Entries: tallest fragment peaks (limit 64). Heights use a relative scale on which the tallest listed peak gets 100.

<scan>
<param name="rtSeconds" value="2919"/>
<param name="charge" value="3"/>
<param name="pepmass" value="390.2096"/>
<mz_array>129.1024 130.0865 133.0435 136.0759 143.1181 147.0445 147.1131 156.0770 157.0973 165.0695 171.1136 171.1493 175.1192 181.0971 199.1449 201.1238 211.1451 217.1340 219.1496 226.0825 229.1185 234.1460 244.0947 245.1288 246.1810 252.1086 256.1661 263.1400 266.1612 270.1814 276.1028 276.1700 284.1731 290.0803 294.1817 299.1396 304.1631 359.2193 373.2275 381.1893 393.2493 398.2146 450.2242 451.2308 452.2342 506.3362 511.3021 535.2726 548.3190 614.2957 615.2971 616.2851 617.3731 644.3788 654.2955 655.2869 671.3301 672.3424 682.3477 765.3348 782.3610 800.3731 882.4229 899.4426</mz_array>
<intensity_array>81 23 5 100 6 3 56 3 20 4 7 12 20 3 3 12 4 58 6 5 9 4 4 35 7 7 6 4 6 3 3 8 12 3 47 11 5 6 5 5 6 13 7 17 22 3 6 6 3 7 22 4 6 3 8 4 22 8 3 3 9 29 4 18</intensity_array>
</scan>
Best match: LGVVEC(cam)INHK
Confidence: firm, 99%
Error: -0.0 ppm; Share of listed intensity explained: 37%; Backbone bonds with an ion: 8 of 9; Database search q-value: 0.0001; From protein: Peptidase M24 domain-containing protein (101746307, A0A8R2AWE7)
Assignments: 147.1131: y1; 284.1731: y2; 398.2146: y3; 511.3021: y4; 671.3301: y5; 800.3731: y6; 899.4426: y7; 450.2242: y7^2; 171.1136: b2; 270.1814: b3; 129.1024: y1-H2O; 130.0865: y1-NH3; 266.1612: y2-H2O; 381.1893: y3-NH3; 782.3610: y6-H2O; 882.4229: y7-NH3; 143.1181: a2; 256.1661: int GVV; 133.0435: immonium C(cam)

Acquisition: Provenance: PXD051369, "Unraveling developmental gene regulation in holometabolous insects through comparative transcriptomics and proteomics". The sample was prepared from Bombyx mori. Proteins were cut into peptides with trypsin. The instrument in this experiment was Orbitrap Exploris 480; ions were fragmented by HCD.